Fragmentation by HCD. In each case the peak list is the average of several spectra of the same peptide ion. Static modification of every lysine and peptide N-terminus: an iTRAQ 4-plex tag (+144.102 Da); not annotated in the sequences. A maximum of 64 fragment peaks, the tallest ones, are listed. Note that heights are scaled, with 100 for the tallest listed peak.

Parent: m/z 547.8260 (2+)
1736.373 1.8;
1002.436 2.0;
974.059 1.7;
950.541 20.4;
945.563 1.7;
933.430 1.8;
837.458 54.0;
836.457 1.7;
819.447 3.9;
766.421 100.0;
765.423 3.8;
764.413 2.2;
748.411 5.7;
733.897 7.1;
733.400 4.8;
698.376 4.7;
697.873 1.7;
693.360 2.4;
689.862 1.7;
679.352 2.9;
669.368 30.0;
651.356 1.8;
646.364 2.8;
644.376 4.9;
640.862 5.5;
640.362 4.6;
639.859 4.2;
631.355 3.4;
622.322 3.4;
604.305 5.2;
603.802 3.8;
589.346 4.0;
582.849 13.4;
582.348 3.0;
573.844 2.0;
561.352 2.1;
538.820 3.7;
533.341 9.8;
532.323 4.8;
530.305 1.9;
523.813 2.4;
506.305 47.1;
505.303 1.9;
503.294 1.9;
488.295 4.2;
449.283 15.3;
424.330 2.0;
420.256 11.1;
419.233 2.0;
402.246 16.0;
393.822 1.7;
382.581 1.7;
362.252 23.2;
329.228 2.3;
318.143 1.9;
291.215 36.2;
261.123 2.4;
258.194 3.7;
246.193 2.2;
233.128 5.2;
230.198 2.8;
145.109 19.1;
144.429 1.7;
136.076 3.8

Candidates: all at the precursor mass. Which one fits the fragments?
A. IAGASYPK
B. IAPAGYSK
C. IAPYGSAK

Choice C (IAPYGSAK).

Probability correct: 0.99
Marked peaks: 766.421 (y6); 837.458 (y7); 506.305 (y4); 291.215 (y1); 669.368 (y5); 362.252 (y2); 145.109 (intact tag); 449.283 (y3); 748.411 (y6-H2O); 233.128 (internal PY-CO); 733.400 (b6); 488.295 (y4-H2O); 589.346 (b4); 819.447 (y7-H2O); 136.076 (imm(Y)); 538.820 (precursor-H2O++); 258.194 (b1); 646.364 (b5); 230.198 (a1); 261.123 (internal PY); 329.228 (b2); 561.352 (a4); 419.233 (y7++); 318.143 (internal PYG); 651.356 (y5-H2O)